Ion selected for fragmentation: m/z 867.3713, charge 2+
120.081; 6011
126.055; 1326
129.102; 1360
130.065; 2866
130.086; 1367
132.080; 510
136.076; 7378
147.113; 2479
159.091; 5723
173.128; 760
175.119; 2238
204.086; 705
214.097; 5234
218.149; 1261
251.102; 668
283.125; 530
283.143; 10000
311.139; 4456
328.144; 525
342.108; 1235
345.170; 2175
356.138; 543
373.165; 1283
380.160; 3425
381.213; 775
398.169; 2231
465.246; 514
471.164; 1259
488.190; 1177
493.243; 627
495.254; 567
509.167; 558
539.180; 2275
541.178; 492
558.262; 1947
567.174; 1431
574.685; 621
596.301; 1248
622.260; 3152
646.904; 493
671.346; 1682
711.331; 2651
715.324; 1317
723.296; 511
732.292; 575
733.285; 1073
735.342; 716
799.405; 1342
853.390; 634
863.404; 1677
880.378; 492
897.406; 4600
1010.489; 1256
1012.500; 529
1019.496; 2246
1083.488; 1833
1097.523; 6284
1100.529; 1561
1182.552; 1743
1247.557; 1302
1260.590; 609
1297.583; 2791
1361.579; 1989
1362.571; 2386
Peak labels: 136.076 is imm Y, 159.091 is imm W, 622.260 is y6, 1297.583 is y12-CH4SO, 1362.571 is y12 isotope, 175.119 is y1, 345.170 is a2, 1361.579 is y12, 558.262 is y6-CH4SO, 1083.488 is y10, 1182.552 is y11-CH4SO, 671.346 is y7-CH4SO, 863.404 is y8, 799.405 is y8-CH4SO, 373.165 is b2, 488.190 is b3, 735.342 is y7
Best match: WWDYGYQIGGM[Oxidation]ADR (fairly high)
Modifications: oxidation on M11
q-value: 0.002
Protein: Dolichyl-diphosphooligosaccharide--protein glycosyltransferase subunit STT3 (STT3, P39007)
Taxon: Saccharomyces cerevisiae
Cleavage: one end was not made by the enzyme

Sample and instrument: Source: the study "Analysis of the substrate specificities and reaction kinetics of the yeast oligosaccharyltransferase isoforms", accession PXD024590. Species sampled: Saccharomyces cerevisiae. The sample: strain: BY4742 derivative; material: purified oligosaccharyltransferase complex; genotype: OST3 complex only (ost6 deletion, OST3 overexpression, OST4-1D4 tag); extract: tryptic peptides, EndoH deglycosylated. Digest: trypsin. Instrument: Q Exactive (fragmentation by HCD).